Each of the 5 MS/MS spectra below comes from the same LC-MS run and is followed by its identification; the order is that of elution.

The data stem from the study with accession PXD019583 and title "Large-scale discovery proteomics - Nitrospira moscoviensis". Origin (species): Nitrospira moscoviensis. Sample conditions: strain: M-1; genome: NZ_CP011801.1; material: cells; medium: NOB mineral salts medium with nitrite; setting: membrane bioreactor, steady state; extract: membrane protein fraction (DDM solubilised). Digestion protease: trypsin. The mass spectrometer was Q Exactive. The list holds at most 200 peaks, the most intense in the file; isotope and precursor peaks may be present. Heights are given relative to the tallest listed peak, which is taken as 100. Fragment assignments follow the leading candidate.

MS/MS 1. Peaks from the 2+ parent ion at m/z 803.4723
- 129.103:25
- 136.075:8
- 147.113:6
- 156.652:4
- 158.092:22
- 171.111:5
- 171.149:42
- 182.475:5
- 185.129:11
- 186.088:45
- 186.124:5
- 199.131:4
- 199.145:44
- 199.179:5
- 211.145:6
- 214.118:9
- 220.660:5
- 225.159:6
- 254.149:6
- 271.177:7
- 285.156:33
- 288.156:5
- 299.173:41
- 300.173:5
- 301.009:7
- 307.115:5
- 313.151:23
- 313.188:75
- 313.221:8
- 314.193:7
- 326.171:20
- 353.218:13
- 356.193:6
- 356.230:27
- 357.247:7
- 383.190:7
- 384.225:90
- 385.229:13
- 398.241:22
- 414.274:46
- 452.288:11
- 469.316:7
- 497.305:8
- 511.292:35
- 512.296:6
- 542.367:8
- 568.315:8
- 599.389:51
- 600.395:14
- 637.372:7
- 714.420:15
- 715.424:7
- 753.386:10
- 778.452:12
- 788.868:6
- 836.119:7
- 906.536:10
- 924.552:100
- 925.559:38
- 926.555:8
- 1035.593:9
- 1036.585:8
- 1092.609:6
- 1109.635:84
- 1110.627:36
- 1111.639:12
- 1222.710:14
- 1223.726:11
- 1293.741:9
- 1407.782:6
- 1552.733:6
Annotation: y(1) (147.11) | y(3) (357.25) | y(4) (414.27) | y(5) (542.37) | y(6) (599.39) | y(7) (714.42) | y(9) (924.55) | y(11) (1109.64) | y(12) (1222.71) | y(13) (1293.74) | b(2) (199.15) | b(3) (313.19) | b(4) (384.23) | b(5) (497.31) | y(1)-H2O (129.10) | y(9)-H2O (906.54) | y(10)-NH3 (1035.59) | y(11)-NH3 (1092.61) | a(2) (171.15) | a(4) (356.23) | a(5) (469.32) | internal-NA-CO (158.09) | internal-IG (171.11) | internal-AI (185.13) | internal-NA (186.09) | internal-GK (186.12) | internal-PI (211.15) | internal-VN (214.12) | internal-VNA (285.16) | internal-NAI (299.17) | internal-PID (326.17) | internal-NAIG (356.19) | internal-PIDG (383.19) | internal-VNAI (398.24) | internal-NAI isotope (300.17) | b(3) isotope (314.19) | b(4) isotope (385.23) | y(6) isotope (600.40) | y(7) isotope (715.42) | y(9) isotope (925.56) | y(9) 2nd isotope (926.56)
Sequence: VVNAIGQPIDGKGPIK (0.99)
Calculated monoisotopic mass: 1604.9250 Da
Cleavages seen: 11 of 15
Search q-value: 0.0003

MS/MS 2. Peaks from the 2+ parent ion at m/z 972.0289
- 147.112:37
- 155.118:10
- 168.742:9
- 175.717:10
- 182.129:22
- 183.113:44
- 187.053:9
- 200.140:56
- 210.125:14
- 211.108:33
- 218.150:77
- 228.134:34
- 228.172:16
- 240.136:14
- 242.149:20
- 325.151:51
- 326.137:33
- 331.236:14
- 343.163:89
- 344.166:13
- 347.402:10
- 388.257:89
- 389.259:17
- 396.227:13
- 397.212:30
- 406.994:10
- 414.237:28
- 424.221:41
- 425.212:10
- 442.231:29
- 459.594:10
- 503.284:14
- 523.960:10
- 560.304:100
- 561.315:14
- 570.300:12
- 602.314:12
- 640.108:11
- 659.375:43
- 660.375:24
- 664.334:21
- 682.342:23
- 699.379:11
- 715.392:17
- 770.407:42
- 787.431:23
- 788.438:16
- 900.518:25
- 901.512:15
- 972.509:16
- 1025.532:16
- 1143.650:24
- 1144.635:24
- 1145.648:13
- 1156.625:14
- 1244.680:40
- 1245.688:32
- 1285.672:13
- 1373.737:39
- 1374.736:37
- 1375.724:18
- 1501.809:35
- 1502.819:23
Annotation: y(1) (147.11) | y(2) (218.15) | y(3) (331.24) | y(4) (388.26) | y(5) (503.28) | y(6) (560.30) | y(7) (659.38) | y(8) (787.43) | y(9) (900.52) | y(12) (1143.65) | y(13) (1244.68) | y(14) (1373.74) | y(15) (1501.81) | b(2) (228.13) | b(3) (343.16) | b(4) (442.23) | b(6) (699.38) | b(11) (1156.63) | y(8)-NH3 (770.41) | b(2)-H2O (210.13) | b(2)-NH3 (211.11) | b(3)-H2O (325.15) | b(3)-NH3 (326.14) | b(4)-H2O (424.22) | b(6)-NH3 (682.34) | b(10)-H2O (1025.53) | b(11)-NH3²⁺ (570.30) | a(2) (200.14) | a(4) (414.24) | internal-VK (228.17) | internal-IQ (242.15) | b(3) isotope (344.17) | y(4) isotope (389.26) | y(7) isotope (660.38) | y(8) isotope (788.44) | y(13) isotope (1245.69) | y(14) isotope (1374.74) | y(15) isotope (1502.82)
Sequence: QVDVKETGSVIQVGDGIAK (0.99)
Calculated monoisotopic mass: 1942.0371 Da
Cleavages seen: 15 of 18
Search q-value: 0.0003

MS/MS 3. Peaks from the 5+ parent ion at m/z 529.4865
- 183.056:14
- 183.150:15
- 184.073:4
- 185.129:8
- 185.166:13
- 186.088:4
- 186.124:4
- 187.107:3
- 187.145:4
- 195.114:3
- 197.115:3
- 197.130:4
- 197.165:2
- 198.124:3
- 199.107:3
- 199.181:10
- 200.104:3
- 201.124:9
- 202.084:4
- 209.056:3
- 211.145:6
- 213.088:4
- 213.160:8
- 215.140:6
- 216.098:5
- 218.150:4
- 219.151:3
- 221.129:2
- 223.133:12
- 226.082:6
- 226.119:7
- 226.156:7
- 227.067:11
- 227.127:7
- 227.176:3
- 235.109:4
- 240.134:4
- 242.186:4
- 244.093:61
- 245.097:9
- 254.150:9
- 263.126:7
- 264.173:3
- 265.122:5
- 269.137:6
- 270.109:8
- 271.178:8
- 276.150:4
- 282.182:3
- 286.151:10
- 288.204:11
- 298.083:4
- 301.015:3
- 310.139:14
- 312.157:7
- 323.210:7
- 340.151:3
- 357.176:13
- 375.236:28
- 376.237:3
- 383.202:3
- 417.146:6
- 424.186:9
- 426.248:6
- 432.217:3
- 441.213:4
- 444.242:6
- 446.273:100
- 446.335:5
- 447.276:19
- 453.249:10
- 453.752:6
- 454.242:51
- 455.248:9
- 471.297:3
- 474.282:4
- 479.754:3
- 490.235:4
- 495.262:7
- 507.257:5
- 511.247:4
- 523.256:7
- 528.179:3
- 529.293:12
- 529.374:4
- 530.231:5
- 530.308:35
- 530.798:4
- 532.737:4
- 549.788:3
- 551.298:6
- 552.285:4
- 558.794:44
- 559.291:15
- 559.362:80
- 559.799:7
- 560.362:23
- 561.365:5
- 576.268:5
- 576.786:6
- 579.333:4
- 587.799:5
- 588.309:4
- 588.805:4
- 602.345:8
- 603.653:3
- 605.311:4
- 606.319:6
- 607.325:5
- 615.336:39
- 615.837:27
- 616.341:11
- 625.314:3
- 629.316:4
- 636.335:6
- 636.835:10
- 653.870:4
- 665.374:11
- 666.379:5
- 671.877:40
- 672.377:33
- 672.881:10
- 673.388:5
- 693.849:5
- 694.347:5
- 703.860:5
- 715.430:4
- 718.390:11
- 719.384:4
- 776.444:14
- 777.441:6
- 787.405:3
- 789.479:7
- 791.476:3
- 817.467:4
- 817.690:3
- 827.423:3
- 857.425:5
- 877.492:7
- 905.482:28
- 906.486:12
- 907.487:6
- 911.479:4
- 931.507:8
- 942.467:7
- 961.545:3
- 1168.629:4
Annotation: y(2) (288.20) | y(3) (375.24) | y(4) (446.27) | y(5) (559.36) | b(2) (286.15) | b(3) (383.20) | b(4) (454.24) | b(5) (551.30) | b(5)²⁺ (276.15) | b(7) (776.44) | b(8) (905.48) | b(8)²⁺ (453.25) | b(11)²⁺ (587.80) | b(12)³⁺ (441.21) | y(2)-NH3 (271.18) | b(8)-H2O²⁺ (444.24) | a(4) (426.25) | a(8) (877.49) | internal-PGD (270.11) | internal-PPD (310.14) | internal-PPK (323.21) | internal-PGDM[+15.9949] (417.15) | internal-PPDN (424.19) | internal-PPDNV (523.26) | internal-PGDM[+15.9949]I (530.23) | internal-PPDNVL (636.34) | y(3) isotope (376.24) | y(4) isotope (447.28) | b(8)²⁺ isotope (453.75) | b(4) isotope (455.25) | y(5) isotope (560.36) | y(5) 2nd isotope (561.37) | b(7) isotope (777.44) | b(8) isotope (906.49) | b(8) 2nd isotope (907.49)
Sequence: REPAPPKEPGDM[+15.9949]IKPPDNVLASLR (0.90)
Calculated monoisotopic mass: 2642.3850 Da
Cleavages seen: 12 of 23
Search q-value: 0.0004

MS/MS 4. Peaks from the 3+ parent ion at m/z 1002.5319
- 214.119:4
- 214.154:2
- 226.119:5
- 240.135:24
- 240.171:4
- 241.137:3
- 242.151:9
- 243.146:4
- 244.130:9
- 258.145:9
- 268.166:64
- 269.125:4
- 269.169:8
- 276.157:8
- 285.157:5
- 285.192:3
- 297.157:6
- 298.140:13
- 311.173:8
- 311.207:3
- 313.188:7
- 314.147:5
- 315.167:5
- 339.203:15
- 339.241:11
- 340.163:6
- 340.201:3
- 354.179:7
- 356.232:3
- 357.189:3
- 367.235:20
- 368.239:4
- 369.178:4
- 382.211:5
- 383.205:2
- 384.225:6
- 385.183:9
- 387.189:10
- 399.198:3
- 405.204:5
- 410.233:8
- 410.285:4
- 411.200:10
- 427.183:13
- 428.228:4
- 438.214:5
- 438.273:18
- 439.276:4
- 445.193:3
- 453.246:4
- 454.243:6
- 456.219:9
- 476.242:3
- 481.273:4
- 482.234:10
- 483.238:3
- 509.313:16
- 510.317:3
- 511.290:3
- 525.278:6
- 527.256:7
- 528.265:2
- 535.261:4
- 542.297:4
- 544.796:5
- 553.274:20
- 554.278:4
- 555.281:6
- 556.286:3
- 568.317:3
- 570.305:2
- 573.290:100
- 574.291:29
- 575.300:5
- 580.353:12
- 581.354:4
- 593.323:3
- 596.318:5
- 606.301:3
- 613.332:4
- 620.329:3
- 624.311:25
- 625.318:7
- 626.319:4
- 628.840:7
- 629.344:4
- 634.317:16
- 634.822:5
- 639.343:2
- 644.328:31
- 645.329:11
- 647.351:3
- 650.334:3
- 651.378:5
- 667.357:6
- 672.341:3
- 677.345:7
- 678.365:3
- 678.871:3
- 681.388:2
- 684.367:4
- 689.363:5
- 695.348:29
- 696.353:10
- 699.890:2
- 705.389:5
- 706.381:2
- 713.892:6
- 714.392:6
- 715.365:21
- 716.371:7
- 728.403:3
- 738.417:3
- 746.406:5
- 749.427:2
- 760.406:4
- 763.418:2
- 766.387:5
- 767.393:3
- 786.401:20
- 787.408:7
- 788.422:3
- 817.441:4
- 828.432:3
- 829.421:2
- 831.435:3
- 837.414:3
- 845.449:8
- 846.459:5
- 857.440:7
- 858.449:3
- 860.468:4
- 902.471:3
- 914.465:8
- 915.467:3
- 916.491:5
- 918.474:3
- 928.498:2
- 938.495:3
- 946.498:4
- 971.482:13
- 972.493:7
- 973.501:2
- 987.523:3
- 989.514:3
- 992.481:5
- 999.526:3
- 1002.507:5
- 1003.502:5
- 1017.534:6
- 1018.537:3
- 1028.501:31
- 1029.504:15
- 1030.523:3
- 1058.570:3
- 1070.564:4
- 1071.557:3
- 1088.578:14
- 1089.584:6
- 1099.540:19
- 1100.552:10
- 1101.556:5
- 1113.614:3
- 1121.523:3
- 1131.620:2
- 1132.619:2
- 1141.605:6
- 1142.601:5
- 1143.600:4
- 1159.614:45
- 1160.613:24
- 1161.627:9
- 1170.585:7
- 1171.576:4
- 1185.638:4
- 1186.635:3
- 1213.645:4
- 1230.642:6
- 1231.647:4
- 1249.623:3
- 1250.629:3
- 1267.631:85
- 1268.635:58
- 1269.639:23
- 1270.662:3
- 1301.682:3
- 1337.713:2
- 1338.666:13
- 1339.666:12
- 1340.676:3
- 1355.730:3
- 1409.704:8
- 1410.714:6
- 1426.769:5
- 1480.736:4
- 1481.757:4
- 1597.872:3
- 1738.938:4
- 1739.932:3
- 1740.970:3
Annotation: y(2) (276.16) | y(3) (405.20) | y(4) (476.24) | y(5) (573.29) | y(6) (644.33) | y(7) (715.37) | y(8) (786.40) | y(9) (857.44) | y(10) (914.47) | y(11) (971.48) | y(12) (1028.50) | y(13) (1099.54) | y(14) (1170.59) | y(15) (1267.63) | y(15)²⁺ (634.32) | y(16) (1338.67) | y(17) (1409.70) | y(18) (1480.74) | b(5) (542.30) | b(6) (689.36) | b(8) (845.45) | b(9) (946.50) | b(10) (1017.53) | b(11) (1088.58) | b(11)²⁺ (544.80) | b(12) (1159.61) | b(13)²⁺ (628.84) | b(14) (1355.73) | b(14)²⁺ (678.37) | b(15) (1426.77) | b(15)²⁺ (713.89) | b(16)²⁺ (763.42) | b(19) (1738.94) | y(2)-H2O (258.15) | y(3)-H2O (387.19) | y(5)-H2O (555.28) | y(15)-H2O (1249.62) | b(6)-NH3 (672.34) | b(8)-NH3 (828.43) | b(9)-H2O (928.50) | b(10)-H2O (999.53) | b(11)-H2O (1070.56) | b(12)-H2O (1141.61) | b(13)-NH3²⁺ (620.33) | b(14)-H2O (1337.71) | a(12) (1131.62) | internal-AAA (214.12) | internal-TAA-H2O (226.12) | internal-AAP (240.14) | internal-AVA (242.15) | internal-NK (243.15) | internal-TAA (244.13) | internal-APV (268.17) | internal-AAAA (285.16) | internal-PAAG (297.16) | internal-PAE (298.14) | internal-AAAP (311.17) | internal-AVAA (313.19) | internal-TAAA (315.17) | internal-AAPV (339.20) | internal-PAAGG (354.18) | internal-PVAV (367.24) | internal-APAE (369.18) | internal-PAAGGG (411.20) | internal-PAEE (427.18) | internal-PVAVA (438.27) | internal-PVAVAA (509.31) | internal-AAP isotope (241.14) | internal-APV isotope (269.17) | internal-PVAV isotope (368.24) | internal-PVAVA isotope (439.28) | internal-PVAVAA isotope (510.32) | y(5)-H2O isotope (556.29) | y(5) isotope (574.29) | b(13)²⁺ isotope (629.34) | y(15)²⁺ isotope (634.82) | y(6) isotope (645.33) | b(14)²⁺ isotope (678.87) | b(15)²⁺ isotope (714.39) | y(7) isotope (716.37) | y(8) isotope (787.41) | b(8) isotope (846.46) | y(9) isotope (858.45) | y(10) isotope (915.47) | y(11) isotope (972.49) | y(11) 2nd isotope (973.50) | b(10) isotope (1018.54) | y(12) isotope (1029.50) | b(11) isotope (1089.58) | y(13) isotope (1100.55) | y(13) 2nd isotope (1101.56) | a(12) isotope (1132.62) | b(12)-H2O isotope (1142.60) | b(12)-H2O 2nd isotope (1143.60) | b(12) isotope (1160.61) | y(15)-H2O isotope (1250.63) | y(15) isotope (1268.64) | y(15) 2nd isotope (1269.64) | y(16) isotope (1339.67) | y(16) 2nd isotope (1340.68) | y(17) isotope (1410.71) | b(19) isotope (1739.93)
Sequence: GLENKFGVTAAAPVAVAAAPAAGGGAAAAPAEEK (0.99)
Calculated monoisotopic mass: 3004.5618 Da
Cleavages seen: 27 of 33
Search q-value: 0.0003

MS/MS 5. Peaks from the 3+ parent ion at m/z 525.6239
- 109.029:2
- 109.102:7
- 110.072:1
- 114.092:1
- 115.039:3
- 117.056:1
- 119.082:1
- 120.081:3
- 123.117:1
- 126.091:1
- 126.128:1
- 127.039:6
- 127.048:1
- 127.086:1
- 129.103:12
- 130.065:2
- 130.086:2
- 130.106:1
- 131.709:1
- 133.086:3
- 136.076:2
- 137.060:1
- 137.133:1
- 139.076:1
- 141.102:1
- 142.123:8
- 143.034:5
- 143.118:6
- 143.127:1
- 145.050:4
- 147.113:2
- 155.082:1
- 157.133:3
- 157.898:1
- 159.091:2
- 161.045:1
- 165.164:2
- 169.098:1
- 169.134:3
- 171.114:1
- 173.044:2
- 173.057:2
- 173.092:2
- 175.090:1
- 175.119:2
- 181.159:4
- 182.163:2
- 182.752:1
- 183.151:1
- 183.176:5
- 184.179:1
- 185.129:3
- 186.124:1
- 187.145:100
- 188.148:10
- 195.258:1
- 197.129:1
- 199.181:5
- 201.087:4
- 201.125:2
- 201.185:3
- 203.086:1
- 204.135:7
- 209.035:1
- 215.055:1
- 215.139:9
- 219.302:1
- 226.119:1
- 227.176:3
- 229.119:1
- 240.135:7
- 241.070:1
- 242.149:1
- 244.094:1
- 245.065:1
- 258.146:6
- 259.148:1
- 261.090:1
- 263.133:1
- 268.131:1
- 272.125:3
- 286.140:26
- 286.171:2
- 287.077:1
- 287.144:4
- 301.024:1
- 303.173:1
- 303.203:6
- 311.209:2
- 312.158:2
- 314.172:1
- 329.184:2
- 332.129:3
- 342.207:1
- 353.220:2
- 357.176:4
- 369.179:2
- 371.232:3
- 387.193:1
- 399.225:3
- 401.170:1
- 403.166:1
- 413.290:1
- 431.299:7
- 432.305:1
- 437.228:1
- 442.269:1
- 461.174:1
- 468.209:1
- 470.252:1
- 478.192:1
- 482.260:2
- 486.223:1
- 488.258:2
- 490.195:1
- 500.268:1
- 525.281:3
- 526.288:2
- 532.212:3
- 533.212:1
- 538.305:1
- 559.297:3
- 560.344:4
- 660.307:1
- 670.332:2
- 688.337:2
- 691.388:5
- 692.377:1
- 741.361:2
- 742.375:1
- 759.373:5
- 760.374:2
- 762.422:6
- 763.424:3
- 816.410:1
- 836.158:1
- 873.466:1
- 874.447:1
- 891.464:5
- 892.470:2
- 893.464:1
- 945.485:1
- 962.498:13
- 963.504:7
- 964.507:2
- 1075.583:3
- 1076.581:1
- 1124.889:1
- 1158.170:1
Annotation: y(1) (147.11) | y(2) (204.14) | y(3) (303.20) | y(4) (431.30) | y(5) (560.34) | y(6) (691.39) | y(7) (762.42) | y(8) (891.46) | y(9) (962.50) | y(10) (1075.58) | y(10)²⁺ (538.31) | b(2) (215.14) | b(4) (387.19) | b(5) (500.27) | y(1)-H2O (129.10) | y(1)-NH3 (130.09) | y(2)-H2O (186.12) | y(4)-H2O (413.29) | y(8)-NH3 (874.45) | y(8)-H2O²⁺ (437.23) | y(9)-NH3 (945.49) | b(2)-H2O (197.13) | b(4)-H2O (369.18) | b(5)-H2O (482.26) | a(2) (187.15) | internal-IG-CO (143.12) | internal-IA-CO (157.13) | internal-IG (171.11) | internal-GD (173.06) | internal-AE-CO (173.09) | internal-AM-CO (175.09) | internal-IA (185.13) | internal-LI-CO (199.18) | internal-AE (201.09) | internal-DL-CO (201.13) | internal-AM (203.09) | internal-LI (227.18) | internal-DL (229.12) | internal-EK-H2O (240.14) | internal-EK (258.15) | internal-ME (261.09) | internal-AEA (272.13) | internal-IGD (286.14) | internal-IAE (314.17) | internal-EAM (332.13) | internal-IGDL (399.23) | internal-AEAM (403.17) | internal-EAME (461.17) | internal-MEKV (488.26) | y(1)-H2O isotope (130.11) | a(2) isotope (188.15) | internal-EK isotope (259.15) | internal-IGD isotope (287.14) | y(4) isotope (432.31) | y(7) isotope (763.42) | y(8) isotope (892.47) | y(9) isotope (963.50) | y(9) 2nd isotope (964.51) | y(10) isotope (1076.58)
Sequence: TIGDLIAEAMEKVGK (0.99)
Calculated monoisotopic mass: 1573.8385 Da
Cleavages seen: 12 of 14
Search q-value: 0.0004